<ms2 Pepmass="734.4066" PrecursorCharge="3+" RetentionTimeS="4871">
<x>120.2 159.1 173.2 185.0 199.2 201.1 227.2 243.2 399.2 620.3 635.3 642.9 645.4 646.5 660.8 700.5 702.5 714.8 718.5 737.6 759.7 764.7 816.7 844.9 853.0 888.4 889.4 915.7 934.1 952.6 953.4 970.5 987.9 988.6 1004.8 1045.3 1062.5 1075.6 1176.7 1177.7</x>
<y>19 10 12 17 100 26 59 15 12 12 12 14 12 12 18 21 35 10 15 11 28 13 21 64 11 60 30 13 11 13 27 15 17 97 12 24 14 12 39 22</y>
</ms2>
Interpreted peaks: 1075.6: y10+, 1176.7: y11+ +T, 645.4: y12++ +I, 759.7: y14++ +DL, 844.9: y16++ +GL, 888.4: y17++ +S, 952.6: y18++ +E, 987.9: y19++ +A, 227.2: b2+ +IL, 199.2: a2+, 399.2: a4+, 1177.7: y11+ 13C
Interpretation: ILAESGLDLITADTLTEAARK, probability 99%
PTMs: none | Monoisotopic mass: 2200.1951 Da | Precursor mass error: +1.3 ppm | Backbone bonds with an ion: 8 of 20 | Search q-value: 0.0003 | Protein: Succinate--CoA ligase [ADP-forming] subunit beta (mtkA, A0A1S1P402) | Protein positions: 360-380 | Residues the ladder does not order: G6-L7, D8-L9, A12-K21

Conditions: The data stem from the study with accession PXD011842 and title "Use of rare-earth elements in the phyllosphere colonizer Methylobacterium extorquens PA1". The sample material stems from Methylorubrum extorquens PA1. Sample details: strain: PA1; material: bacterial cells. Digestion of the proteins employed trypsin. Acquisition: HCD on Orbitrap Fusion. The fragment scans are low resolution (about ±0.5 m/z).